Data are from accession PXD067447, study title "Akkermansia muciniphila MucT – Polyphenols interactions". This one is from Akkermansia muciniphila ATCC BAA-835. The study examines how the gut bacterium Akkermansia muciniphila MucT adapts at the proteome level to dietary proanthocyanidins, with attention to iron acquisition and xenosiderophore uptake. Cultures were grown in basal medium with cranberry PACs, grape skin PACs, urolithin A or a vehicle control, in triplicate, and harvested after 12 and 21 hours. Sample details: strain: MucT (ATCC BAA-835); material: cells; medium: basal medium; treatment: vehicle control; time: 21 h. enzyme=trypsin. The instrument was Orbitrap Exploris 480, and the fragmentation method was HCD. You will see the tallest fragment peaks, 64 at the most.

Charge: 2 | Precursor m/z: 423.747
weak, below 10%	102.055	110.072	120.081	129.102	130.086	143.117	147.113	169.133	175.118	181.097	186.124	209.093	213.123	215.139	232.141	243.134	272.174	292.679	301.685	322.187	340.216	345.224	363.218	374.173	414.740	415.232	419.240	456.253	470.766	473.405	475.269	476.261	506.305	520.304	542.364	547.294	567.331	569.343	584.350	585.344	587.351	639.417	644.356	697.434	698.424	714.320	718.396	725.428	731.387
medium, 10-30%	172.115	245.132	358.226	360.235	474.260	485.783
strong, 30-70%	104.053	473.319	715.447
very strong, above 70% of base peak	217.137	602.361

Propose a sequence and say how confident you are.
MLELGRK
Probability correct: 0.99
Runners-up: none close

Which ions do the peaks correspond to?
602.36 y5, 217.14 a2, 715.45 y6, 473.32 y4, 104.05 imm M, 245.13 b2, 358.23 y6++, 360.24 y3, 129.10 y1-H2O, 584.35 y5-H2O, 292.68 y5-H2O++, 374.17 b3, 147.11 y1, 456.25 internal ELGR, 243.13 internal LE, 215.14 internal LE-CO, 301.69 y5++, 130.09 y1-NH3, 415.23 parent-NH3++, 414.74 parent-H2O++, 698.42 y6-NH3, 697.43 y6-H2O, 102.06 imm E

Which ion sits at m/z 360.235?
Ion: y3. m/z: 360.235. Corresponds to the last 3 residues (GRK), charge 1+.

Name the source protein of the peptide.
Ribonuclease PH (rph, B2UNC2), residues 229 to 235.

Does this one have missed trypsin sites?
No cut occurred after R6, so the count is 1.

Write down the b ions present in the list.
b2 and b3.